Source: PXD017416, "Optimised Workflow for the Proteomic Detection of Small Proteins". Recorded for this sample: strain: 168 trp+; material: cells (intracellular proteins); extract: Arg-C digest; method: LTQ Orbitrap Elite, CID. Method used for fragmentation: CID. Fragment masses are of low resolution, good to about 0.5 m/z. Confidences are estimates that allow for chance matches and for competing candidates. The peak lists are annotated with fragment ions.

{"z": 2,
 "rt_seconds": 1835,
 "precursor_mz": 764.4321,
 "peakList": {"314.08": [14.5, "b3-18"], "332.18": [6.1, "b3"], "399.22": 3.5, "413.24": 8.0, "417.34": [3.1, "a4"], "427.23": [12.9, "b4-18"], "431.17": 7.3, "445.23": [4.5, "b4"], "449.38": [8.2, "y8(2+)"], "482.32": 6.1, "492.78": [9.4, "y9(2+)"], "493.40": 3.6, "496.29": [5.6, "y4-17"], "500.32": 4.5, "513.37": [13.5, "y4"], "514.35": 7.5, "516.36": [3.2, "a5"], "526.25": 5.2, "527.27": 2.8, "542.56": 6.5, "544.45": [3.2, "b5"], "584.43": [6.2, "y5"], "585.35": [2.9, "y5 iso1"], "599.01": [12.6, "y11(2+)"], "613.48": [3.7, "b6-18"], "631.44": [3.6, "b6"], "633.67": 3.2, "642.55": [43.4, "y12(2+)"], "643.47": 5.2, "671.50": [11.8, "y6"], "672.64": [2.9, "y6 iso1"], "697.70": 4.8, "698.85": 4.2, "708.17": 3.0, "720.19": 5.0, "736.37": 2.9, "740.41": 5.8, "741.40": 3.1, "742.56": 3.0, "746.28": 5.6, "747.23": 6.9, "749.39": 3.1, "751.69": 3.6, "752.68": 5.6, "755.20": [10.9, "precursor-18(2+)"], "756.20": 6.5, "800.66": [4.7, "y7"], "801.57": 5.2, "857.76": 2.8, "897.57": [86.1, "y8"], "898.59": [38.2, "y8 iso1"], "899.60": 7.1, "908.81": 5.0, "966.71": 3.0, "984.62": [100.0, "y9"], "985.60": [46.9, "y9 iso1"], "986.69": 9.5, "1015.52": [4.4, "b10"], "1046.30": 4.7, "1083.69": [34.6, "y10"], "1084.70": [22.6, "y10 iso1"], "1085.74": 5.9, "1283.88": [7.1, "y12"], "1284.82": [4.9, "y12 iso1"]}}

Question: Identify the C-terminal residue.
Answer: Arginine, written R.

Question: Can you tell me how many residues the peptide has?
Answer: The peptide is 14 residues long.

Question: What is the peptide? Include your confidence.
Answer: {"MISIVSPESAPIKR": "confident, 99%"}

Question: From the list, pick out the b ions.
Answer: b3, b4, b5, b6 and b10.